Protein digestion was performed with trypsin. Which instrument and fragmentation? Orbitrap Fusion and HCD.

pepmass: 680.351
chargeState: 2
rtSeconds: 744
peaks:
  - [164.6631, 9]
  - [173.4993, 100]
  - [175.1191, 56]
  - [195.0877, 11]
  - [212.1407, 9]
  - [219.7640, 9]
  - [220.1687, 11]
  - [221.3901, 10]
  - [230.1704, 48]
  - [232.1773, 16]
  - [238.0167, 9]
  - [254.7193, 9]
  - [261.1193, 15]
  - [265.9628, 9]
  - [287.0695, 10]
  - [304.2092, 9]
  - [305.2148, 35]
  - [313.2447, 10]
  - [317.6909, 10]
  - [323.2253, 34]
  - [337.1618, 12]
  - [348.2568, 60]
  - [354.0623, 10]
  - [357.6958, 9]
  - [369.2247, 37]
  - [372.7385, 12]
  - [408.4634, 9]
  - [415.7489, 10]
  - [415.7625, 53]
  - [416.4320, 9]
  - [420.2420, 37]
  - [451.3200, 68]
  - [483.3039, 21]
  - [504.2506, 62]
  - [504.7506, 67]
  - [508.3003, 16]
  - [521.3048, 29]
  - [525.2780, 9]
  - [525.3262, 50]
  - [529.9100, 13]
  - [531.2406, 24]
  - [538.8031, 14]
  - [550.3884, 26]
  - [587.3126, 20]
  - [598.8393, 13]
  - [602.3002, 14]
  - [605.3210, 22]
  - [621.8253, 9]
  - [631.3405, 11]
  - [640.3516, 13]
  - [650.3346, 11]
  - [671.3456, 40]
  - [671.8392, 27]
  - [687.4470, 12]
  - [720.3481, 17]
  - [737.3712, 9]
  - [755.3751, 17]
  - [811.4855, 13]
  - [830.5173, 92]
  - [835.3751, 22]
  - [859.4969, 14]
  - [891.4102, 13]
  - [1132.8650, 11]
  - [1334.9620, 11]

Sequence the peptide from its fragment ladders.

For the precursor at m/z 680.351 in charge state 2+, the neutral mass is 1358.687 Da.

y series (read from the C-terminus; start 19.018, water plus a proton):
y1 175.1191: +156.1013 = R
y3 369.2247: +194.1056 = tentatively P + P
y4 525.3262: +156.1015 = R
y5 640.3516: +115.0254 = D
y6 755.3751: +115.0235 = D
Interval from the last y ion to the full peptide (MH+): 604.32 = tentatively H + Y, or N + W, after taking off the terminal +304.21, order unknown

Starting from a proton (1.007), the b series reads from the N-terminus:
b? 605.3210: +604.3137 = tentatively H + Y, or N + W, after taking off the terminal +304.21, order unknown
b? 720.3481: +115.0271 = D
b? 835.3751: +115.0270 = D

That gives [604.3137]DDR[194.1056]R; these steps do not settle the rest.

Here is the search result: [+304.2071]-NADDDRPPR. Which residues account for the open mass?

- [+304.2071]-NAD: calculated 604.314, observed 604.3137
- PP: calculated 194.106, observed 194.1056
Peptide mass: 1358.686 Da (calculated).

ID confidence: very high
Fragment annotation: 175.1191 is y1; 525.3262 is y4; 671.3456 is prec-H2O++; 369.2247 is y3; 305.2148 is cleaved tag; 671.8392 is prec-NH3++; 835.3751 is b5; 605.3210 is b3; 587.3126 is b3-H2O; 755.3751 is y6; 720.3481 is b4; 508.3003 is y4-NH3; 640.3516 is y5; 737.3712 is y6-H2O